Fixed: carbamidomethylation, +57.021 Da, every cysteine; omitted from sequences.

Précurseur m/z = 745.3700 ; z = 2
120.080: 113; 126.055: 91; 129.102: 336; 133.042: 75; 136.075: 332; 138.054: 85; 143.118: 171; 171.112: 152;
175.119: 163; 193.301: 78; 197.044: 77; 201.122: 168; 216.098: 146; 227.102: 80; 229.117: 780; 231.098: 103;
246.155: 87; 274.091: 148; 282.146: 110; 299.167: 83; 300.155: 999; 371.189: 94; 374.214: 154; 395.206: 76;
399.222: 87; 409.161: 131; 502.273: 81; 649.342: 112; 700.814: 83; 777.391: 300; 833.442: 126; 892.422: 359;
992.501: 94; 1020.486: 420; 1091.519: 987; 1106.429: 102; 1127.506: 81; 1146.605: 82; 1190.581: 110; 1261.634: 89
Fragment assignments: 175.119: y_1 +R, 246.155: y_2 +A, 374.214: y_4 +GA, 502.273: y_5 +Q, 649.342: y_6 +F, 777.391: y_7 +Q, 892.422: y_8 +D, 1020.486: y_9 +Q, 1091.519: y_10 +A, 1190.581: y_11 +V, 1261.634: y_12 +A, 229.117: b_2 +VE, 300.155: b_3 +A, 399.222: b_4 +V, 282.146: b_3-H2O, 201.122: a_2, 143.118: AV-CO internal, 171.112: AV internal, 371.189: EAVA internal, 120.080: imm(F)
Proposed sequence: VEAVAQDQFQGAAR
Confidence in the match: highly likely
Other candidates: nothing close
PTMs: none | Molecular formula: C63H100N20O22 | Precursor mass error: -4.5 ppm | Cleavages seen: 11 of 13 | From protein: Hyaluronidase-1 (HYAL1, Q12794) | Organism: Homo sapiens | Observed mass: 1488.725 Da

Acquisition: Taxonomy: Homo sapiens. Conditions of this sample: material: urine; clinical group: healthy; extract: protein fraction (ultrafiltration retentate, digested); fraction: fraction 3-5; method: LC-MS/MS, Q Exactive. Precursor fragmentation: HCD.